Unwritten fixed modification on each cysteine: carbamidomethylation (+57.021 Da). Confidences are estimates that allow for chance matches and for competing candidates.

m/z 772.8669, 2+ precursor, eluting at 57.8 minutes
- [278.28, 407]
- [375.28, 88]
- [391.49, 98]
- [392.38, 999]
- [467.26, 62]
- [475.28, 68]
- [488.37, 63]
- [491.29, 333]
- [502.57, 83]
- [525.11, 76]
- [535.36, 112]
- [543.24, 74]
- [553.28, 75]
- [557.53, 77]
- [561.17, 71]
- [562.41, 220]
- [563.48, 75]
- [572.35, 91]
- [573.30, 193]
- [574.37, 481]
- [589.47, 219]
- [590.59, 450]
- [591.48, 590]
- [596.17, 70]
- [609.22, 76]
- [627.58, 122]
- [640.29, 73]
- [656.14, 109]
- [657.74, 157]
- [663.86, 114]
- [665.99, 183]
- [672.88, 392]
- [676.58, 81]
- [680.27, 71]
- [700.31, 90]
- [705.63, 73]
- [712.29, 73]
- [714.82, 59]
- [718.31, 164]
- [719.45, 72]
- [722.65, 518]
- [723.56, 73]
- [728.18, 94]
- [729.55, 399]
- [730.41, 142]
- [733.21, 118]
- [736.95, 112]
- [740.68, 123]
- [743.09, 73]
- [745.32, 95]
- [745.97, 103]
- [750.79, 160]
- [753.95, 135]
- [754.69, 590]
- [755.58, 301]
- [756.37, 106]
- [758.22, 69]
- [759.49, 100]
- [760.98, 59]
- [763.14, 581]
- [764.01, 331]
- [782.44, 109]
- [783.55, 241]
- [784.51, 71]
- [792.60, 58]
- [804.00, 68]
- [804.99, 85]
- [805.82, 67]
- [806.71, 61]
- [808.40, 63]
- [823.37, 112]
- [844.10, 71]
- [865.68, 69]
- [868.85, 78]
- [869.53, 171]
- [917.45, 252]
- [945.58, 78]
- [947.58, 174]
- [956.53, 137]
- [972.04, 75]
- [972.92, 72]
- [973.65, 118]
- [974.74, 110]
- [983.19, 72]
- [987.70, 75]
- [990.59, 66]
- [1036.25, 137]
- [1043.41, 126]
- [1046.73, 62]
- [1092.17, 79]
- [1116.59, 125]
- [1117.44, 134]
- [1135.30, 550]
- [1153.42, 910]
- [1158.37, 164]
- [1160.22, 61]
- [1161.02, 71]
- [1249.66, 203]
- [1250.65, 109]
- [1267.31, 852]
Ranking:
1. VTWDSSFCAVNPR[Label:13C(6)]	0.99
Monoisotopic mass: 1543.7185 Da; Precursor mass error: +0.5 ppm; Intensity explained: 30%; Source protein: Coronin-1C (Coro1c, Q9WUM4); Residues: 32-44; Protein's organism: Mus musculus
Peak annotations: 278.28 -> y2+; 375.28 -> y3-NH3+; 392.38 -> y3+; 491.29 -> y4+; 562.41 -> y5+; 563.48 -> y5+ 13C; 589.47 -> b5+; 672.88 -> y11++; 722.65 -> y6+; 823.37 -> b7+; 869.53 -> y7+; 956.53 -> y8+; 1043.41 -> y9+; 1153.42 -> b10+; 1158.37 -> y10+; 1249.66 -> b11-H2O+; 1250.65 -> b11-H2O+ 13C

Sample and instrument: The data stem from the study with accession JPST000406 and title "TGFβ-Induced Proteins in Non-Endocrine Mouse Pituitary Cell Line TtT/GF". Source species: Mus musculus. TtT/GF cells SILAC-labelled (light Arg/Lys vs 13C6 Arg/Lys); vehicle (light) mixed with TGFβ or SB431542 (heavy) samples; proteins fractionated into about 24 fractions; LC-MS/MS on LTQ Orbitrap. The sample: strain: TtT/GF; material: cultured cells; silac mix: vehicle (light) and TGFβ (heavy); fraction: fraction 10. Digestion protease: trypsin. Instrument for these spectra: LTQ Orbitrap. Fragment masses are of low resolution, good to about 0.5 m/z.